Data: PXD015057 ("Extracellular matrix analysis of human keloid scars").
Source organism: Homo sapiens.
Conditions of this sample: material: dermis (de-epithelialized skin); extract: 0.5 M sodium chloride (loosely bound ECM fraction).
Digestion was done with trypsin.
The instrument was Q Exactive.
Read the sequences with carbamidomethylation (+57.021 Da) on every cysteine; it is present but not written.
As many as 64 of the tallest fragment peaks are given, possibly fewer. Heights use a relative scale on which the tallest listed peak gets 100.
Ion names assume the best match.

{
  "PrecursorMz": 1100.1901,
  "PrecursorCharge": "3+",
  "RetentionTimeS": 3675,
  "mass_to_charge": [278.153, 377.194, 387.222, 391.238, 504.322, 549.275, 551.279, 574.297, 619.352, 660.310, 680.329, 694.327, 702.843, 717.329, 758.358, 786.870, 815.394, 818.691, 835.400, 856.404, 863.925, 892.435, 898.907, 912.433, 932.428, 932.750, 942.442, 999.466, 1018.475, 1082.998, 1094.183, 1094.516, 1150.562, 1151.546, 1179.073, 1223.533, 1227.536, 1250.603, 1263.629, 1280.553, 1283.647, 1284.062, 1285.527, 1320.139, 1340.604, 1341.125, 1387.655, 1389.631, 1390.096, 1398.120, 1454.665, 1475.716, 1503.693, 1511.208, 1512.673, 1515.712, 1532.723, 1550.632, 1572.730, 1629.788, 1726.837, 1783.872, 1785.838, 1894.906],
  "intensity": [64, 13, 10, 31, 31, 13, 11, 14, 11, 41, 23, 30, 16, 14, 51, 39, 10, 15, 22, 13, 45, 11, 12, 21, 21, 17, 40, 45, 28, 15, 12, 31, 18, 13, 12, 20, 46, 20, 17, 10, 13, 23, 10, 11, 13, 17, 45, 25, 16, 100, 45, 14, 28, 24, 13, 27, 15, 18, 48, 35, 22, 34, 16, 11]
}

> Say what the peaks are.
278.153 = y2, 377.194 = b3, 391.238 = y3, 504.322 = y4, 619.352 = y5, 660.310 = b6, 694.327 = b14²⁺, 717.329 = b7, 758.358 = b15²⁺, 786.870 = b16²⁺, 815.394 = y14²⁺, 835.400 = b17²⁺, 863.925 = y15²⁺, 892.435 = y16²⁺, 912.433 = b19²⁺, 942.442 = b9, 999.466 = b10, 1018.475 = b21²⁺, 1082.998 = b22²⁺, 1094.183 = prec-H2O³⁺, 1094.516 = prec-NH3³⁺, 1150.562 = y21²⁺, 1179.073 = y22²⁺, 1227.536 = b24²⁺, 1250.603 = b13, 1263.629 = y10, 1284.062 = b25²⁺, 1320.139 = y25²⁺, 1340.604 = b26²⁺, 1387.655 = b14, 1389.631 = b27-NH3²⁺, 1398.120 = b27²⁺, 1454.665 = b28²⁺, 1475.716 = y12, 1511.208 = b29²⁺, 1515.712 = b15, 1532.723 = y13, 1572.730 = b16, 1629.788 = y14, 1726.837 = y15, 1783.872 = y16, 1894.906 = y17-NH3

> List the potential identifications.
GYRGPEGPQGPPGHQGPPGPDECEILDIIMK, probability 0.99

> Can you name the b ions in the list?
b3, b6, b7, b9, b10, b13, b14, b15, b16, b17, b19, b21, b22, b24, b25, b26, b27, b28 and b29.